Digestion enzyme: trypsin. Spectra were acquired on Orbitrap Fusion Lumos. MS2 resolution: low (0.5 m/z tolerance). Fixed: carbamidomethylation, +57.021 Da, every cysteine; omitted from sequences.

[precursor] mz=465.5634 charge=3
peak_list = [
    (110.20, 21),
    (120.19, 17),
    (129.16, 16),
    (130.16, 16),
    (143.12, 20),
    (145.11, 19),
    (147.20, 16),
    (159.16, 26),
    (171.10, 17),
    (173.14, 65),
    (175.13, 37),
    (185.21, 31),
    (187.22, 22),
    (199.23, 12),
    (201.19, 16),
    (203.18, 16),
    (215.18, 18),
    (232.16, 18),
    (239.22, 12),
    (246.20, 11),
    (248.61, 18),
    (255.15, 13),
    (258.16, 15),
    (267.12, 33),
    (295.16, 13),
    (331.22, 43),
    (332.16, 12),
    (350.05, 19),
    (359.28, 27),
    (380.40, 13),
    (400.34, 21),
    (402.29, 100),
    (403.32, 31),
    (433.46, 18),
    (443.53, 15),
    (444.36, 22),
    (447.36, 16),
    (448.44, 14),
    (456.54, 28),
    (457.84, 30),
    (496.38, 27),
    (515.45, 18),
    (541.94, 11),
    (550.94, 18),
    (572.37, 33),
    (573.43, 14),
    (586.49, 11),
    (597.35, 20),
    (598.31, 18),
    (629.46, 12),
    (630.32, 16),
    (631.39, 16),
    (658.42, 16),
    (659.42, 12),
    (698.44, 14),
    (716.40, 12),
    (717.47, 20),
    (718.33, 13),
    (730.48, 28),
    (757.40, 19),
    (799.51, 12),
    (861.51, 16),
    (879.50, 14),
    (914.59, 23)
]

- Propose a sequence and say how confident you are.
  M(ox)FSVDTTTHLAR
Estimated probability: 0.99

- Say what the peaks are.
  * 110.20 = imm H
* 120.19 = imm F
* 175.13 = y1+
* 246.20 = y2+
* 267.12 = a2+
* 295.16 = b2+
* 350.05 = y6++
* 359.28 = y3+
* 457.84 = y8++
* 496.38 = y4+
* 550.94 = y10++
* 597.35 = y5+
* 698.44 = y6+
* 799.51 = y7+
* 914.59 = y8+